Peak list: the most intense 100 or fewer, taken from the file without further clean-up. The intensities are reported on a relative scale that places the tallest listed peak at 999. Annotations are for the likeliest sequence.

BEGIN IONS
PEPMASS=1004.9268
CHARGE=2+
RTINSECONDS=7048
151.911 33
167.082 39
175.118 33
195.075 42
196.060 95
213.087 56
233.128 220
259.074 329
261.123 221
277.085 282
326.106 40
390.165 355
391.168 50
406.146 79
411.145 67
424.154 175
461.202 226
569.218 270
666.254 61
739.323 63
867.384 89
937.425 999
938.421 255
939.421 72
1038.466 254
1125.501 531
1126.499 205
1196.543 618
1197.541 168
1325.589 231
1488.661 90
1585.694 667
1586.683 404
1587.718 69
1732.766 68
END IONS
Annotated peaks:
175.118 → y1
411.145 → y3
569.218 → y5
739.323 → y7
937.425 → y9
1038.466 → y10
1125.501 → y11
1196.543 → y12
1325.589 → y13
1488.661 → y14
1585.694 → y15
1732.766 → y16
277.085 → b2
424.154 → b3
213.087 → b2-CH4SO
259.074 → b2-H2O
406.146 → b3-H2O
666.254 → b5-H2O
233.128 → internal PY-CO
261.123 → internal PY
390.165 → internal PYE
461.202 → internal PYEA
391.168 → internal PYE M+1
938.421 → y9 M+1
939.421 → y9 M+2
1126.499 → y11 M+1
1197.541 → y12 M+1
Candidate: EM[Oxidation]FPYEASTPTGISASC[Methylthio]R
Confidence in the match: very strong
Matched intensity: 89% | Bond coverage: 12 of 17 | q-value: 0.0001 | Taxon: Homo sapiens | Order not shown by the fragments: E1-M2, P10-T11, G12-I13, S14-A15, S16-C17

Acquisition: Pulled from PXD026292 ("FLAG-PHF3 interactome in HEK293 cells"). Sample from Homo sapiens. Protease: trypsin. Spectra from Q Exactive, fragmentation method HCD.